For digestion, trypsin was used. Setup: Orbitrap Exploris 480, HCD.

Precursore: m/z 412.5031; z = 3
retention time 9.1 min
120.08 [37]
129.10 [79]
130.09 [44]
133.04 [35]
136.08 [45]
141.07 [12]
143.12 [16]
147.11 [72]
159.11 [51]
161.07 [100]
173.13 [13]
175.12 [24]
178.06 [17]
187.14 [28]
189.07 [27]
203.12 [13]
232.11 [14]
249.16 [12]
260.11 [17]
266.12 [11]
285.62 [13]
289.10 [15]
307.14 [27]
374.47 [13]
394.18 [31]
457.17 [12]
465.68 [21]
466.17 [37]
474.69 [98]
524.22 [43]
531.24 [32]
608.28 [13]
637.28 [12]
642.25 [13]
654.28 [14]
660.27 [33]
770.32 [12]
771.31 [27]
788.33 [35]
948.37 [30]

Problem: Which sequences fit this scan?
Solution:
1. GMVC[Carbamidomethyl]QEHSC[Carbamidomethyl]K [very strong]

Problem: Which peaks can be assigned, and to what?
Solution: {"129.10": "y1-H2O", "130.09": "y1-NH3", "133.04": "immonium C(cam)", "147.11": "y1", "161.07": "a2", "189.07": "b2", "232.11": "int(VC[Carbamidomethyl]-CO)", "260.11": "int(VC[Carbamidomethyl])", "266.12": "y4²⁺", "289.10": "int(C[Carbamidomethyl]Q)", "307.14": "y2", "394.18": "y3", "465.68": "y7-H2O²⁺", "466.17": "y7-NH3²⁺", "474.69": "y7²⁺", "524.22": "y8²⁺", "531.24": "y4", "642.25": "y5-H2O", "660.27": "y5", "770.32": "y6-H2O", "771.31": "y6-NH3", "788.33": "y6", "948.37": "y7"}